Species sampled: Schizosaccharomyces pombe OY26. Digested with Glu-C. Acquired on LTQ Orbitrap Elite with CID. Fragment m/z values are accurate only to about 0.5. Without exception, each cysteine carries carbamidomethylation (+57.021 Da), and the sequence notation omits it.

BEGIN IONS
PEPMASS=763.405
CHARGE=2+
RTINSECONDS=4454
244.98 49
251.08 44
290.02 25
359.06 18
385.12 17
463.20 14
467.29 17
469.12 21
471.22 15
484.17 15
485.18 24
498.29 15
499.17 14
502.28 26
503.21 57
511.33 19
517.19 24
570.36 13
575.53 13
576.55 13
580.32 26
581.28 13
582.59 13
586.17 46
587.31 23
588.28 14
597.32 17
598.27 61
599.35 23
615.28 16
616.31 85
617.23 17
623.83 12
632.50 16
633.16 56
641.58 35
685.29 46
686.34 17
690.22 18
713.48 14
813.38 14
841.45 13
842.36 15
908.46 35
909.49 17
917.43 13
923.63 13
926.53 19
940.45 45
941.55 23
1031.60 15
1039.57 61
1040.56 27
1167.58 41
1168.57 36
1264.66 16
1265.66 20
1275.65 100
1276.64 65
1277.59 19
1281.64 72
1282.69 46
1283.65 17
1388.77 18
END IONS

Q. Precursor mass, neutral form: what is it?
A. It is 1524.795 Da, since (m/z − 1.00728) × 2 gives that value.

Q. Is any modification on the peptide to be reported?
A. No, nothing to report.

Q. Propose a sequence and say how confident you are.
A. HLGYDVKLIQNPE
ID confidence: 99%

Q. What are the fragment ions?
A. y_2 = 244.98, y_3 = 359.06, y_7 = 841.45, y_8 = 940.45, y_11 = 1275.65, y_12 = 1388.77, b_2 = 251.08, b_4 = 471.22, b_5 = 586.17, b_6 = 685.29, b_7 = 813.38, b_8 = 926.53, b_9 = 1039.57, b_10 = 1167.58, b_11 = 1281.64, b_11²⁺ = 641.58, y_4-H2O = 469.12, b_3-H2O = 290.02, b_8-H2O = 908.46, b_11-NH3 = 1264.66, b_5 iso1 = 587.31, b_6 iso1 = 686.34, b_8-H2O iso1 = 909.49, y_8 iso1 = 941.55, b_9 iso1 = 1040.56, b_10 iso1 = 1168.57, y_11 iso1 = 1276.64, b_11 iso1 = 1282.69